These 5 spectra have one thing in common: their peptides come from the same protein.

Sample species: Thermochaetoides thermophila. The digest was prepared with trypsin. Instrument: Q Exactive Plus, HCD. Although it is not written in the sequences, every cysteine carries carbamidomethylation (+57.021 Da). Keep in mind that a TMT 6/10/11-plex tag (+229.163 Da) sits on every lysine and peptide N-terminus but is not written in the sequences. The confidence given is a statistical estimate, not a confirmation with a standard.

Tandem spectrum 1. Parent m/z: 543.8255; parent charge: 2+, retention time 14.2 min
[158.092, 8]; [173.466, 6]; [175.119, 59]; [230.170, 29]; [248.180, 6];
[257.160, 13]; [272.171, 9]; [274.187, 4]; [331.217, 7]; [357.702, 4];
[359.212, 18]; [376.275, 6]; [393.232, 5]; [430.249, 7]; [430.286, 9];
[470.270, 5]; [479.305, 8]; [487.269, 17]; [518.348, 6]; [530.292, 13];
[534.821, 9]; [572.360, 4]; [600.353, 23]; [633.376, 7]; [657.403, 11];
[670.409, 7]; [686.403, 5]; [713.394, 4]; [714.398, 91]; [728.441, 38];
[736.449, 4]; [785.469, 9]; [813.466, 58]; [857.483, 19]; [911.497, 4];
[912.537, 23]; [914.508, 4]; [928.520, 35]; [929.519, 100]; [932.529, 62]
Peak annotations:
175.12  y1 +R
274.19  y2 +V
657.40  y6
728.44  y7 +A
359.21  b1 +E
430.25  b2 +A
487.27  b3 +G
600.35  b4 +L
714.40  b5 +N
813.47  b6 +V
912.54  b7 +V
158.09  y1-NH3
257.16  y2-NH3
470.27  y4-NH3
331.22  a1
572.36  a4
686.40  a5
785.47  a6
534.82  p-H2O²⁺
230.17  whole tag
Candidate: EAGLNVVR
Confidence: confident

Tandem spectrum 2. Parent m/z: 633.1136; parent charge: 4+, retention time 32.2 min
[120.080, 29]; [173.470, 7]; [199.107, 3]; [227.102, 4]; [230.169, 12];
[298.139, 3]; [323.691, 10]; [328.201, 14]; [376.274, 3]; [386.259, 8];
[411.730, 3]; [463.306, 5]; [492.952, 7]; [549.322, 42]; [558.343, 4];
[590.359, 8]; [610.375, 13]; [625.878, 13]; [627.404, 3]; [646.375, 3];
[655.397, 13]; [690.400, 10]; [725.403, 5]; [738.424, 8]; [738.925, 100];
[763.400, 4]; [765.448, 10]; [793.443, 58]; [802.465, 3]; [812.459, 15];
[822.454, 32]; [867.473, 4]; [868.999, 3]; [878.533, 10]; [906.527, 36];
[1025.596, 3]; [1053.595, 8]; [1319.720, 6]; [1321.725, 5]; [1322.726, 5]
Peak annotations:
376.27  y1 +K
463.31  y2 +S
610.38  y3 +F
725.40  y4 +D
822.45  y5 +P
411.73  y5²⁺
590.36  y6²⁺ +K
625.88  y7²⁺ +A
690.40  y8²⁺ +E
738.93  y9²⁺ +P
492.95  y9³⁺
812.46  y10²⁺ +F
869.00  y11²⁺ +L
386.26  b2 +GV
549.32  b3 +Y
646.38  b4 +P
793.44  b5 +F
906.53  b6 +L
1053.60  b7 +F
765.45  a5
878.53  a6
1025.60  a7
199.11  internal PE-CO
227.10  internal PE
298.14  internal PEA
558.34  internal EAK
655.40  internal PEAK
867.47  internal PEAKPD
120.08  immonium F
230.17  whole tag
Candidate: GVYPFLFPEAKPDFSK
Confidence: confident

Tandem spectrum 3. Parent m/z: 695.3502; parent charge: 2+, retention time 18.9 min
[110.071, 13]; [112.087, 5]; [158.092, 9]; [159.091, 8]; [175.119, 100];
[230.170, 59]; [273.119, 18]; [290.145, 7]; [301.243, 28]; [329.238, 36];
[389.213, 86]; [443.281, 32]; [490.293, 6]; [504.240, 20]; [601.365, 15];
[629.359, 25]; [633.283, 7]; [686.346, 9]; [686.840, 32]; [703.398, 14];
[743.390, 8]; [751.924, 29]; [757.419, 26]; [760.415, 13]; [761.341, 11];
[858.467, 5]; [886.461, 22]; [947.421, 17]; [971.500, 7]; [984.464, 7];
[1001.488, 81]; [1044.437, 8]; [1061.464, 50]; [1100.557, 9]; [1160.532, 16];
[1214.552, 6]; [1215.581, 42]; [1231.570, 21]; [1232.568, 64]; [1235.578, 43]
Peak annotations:
175.12  y1 +R
290.15  y2 +D
389.21  y3 +V
504.24  y4 +D
633.28  y5 +E
761.34  y6 +Q
947.42  y7 +W
1061.46  y8 +N
329.24  b1 +V
443.28  b2 +N
629.36  b3 +W
757.42  b4 +Q
886.46  b5 +E
1001.49  b6 +D
1100.56  b7 +V
1215.58  b8 +D
158.09  y1-NH3
273.12  y2-NH3
1044.44  y8-NH3
984.46  b6-NH3
301.24  a1
601.37  a3
858.47  a5
686.35  p-H2O²⁺
686.84  p-NH3²⁺
112.09  immonium R-NH3
159.09  immonium W
230.17  whole tag
Candidate: VNWQEDVDR
Confidence: confident

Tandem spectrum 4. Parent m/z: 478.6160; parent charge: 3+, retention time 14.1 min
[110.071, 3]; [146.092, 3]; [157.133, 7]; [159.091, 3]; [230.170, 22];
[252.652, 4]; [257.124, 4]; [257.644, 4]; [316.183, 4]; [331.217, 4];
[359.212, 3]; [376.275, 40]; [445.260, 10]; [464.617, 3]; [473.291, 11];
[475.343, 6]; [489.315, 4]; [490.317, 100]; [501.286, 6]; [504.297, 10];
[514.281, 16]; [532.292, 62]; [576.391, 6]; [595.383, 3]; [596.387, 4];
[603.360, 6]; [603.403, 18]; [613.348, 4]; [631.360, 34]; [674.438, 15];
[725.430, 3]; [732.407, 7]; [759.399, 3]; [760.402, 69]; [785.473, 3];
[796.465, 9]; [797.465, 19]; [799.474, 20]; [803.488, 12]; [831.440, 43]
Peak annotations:
376.28  y1 +K
490.32  y2 +N
603.40  y3 +I
674.44  y4 +A
803.49  y5 +E
331.22  b1 +T
445.26  b2 +N
532.29  b3 +S
631.36  b4 +V
760.40  b5 +E
831.44  b6 +A
473.29  y2-NH3
785.47  y5-H2O
514.28  b3-H2O
613.35  b4-H2O
504.30  a3
732.41  a5
230.17  whole tag
Candidate: TNSVEAINK
Confidence: confident

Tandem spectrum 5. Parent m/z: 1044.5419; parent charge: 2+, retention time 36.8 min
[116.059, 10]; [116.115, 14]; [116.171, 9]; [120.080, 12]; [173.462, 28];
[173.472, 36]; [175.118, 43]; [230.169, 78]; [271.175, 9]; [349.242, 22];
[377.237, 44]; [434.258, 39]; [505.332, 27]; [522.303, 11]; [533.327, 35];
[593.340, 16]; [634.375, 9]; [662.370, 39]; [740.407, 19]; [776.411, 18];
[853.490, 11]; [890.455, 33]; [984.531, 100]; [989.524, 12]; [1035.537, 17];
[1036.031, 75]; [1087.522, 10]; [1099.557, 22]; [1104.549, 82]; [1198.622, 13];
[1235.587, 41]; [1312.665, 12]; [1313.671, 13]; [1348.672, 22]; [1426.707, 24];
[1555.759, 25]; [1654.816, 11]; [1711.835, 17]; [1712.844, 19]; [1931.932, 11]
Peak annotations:
175.12  y1 +R
522.30  y4 +SFI
593.34  y5 +A
740.41  y6 +F
853.49  y7 +I
984.53  y8 +M
1099.56  y9 +D
1198.62  y10 +V
1312.67  y11 +N
1426.71  y12 +N
1555.76  y13 +E
1654.82  y14 +V
1711.84  y15 +G
377.24  b1 +F
434.26  b2 +G
533.33  b3 +V
662.37  b4 +E
776.41  b5 +N
890.46  b6 +N
989.52  b7 +V
1104.55  b8 +D
1235.59  b9 +M
1348.67  b10 +I
271.18  y2-NH3
1087.52  b8-NH3
349.24  a1
505.33  a3
634.38  a4
1035.54  p-H2O²⁺
1036.03  p-NH3²⁺
120.08  immonium F
230.17  whole tag
1313.67  y11+i
1712.84  y15+i
Candidate: FGVENNVDMIFASFIR
Confidence: confident

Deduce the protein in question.
Pyruvate kinase (CTHT_0017880, G0S2N6, Chaetomium thermophilum).

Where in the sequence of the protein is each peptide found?
TNSVEAINK (44-52), EAGLNVVR (55-62), FGVENNVDMIFASFIR (214-229), GVYPFLFPEAKPDFSK (451-466), VNWQEDVDR (467-475).

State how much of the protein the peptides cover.
58 of 528 amino acid residues (11%).